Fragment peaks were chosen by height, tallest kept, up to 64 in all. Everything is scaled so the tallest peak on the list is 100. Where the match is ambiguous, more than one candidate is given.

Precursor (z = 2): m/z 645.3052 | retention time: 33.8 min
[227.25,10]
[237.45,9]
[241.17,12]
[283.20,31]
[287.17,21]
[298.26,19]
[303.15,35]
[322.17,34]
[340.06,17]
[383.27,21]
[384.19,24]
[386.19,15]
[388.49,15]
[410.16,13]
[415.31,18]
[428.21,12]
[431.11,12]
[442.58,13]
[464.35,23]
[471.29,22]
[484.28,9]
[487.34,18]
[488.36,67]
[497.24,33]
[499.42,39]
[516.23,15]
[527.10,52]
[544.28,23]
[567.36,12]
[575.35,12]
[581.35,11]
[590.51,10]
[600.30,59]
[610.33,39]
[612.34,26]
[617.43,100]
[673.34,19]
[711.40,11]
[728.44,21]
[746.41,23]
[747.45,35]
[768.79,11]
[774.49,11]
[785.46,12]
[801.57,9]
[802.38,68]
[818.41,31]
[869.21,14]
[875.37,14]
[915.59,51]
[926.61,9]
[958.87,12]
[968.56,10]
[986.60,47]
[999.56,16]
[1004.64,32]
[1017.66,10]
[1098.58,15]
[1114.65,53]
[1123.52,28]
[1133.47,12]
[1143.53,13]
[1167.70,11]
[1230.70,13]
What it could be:
#1 REEEEELAER (high, 99%)
Mods: none
Chemical formula: C51H84N16O23
Mass error: +4.9 ppm
Cleavages seen: 8 of 9
Neutral mass: 1288.596 Da
Annotated peaks:
617.43: y5
802.38: b6
488.36: y4
915.59: b7
986.60: b8
1004.64: y8
544.28: b4
746.41: y6
287.17: y2-NH3
728.44: y6-H2O
673.34: b5
415.31: b3
1098.58: b9-NH3
516.23: a4
875.37: y7
785.46: b6-NH3
567.36: y9++
1133.47: y9
968.56: b8-H2O

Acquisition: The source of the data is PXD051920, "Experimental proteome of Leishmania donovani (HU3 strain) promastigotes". Material from Leishmania donovani was analysed. Sample conditions: strain: HU3; material: promastigote cells; time: mid-logarithmic growth phase; medium: RPMI with 10% fetal bovine serum and hemin. Proteins were subjected to digestion with trypsin. The experiment used LTQ Orbitrap Velos as its mass spectrometer. MS2 resolution: low (0.5 m/z tolerance).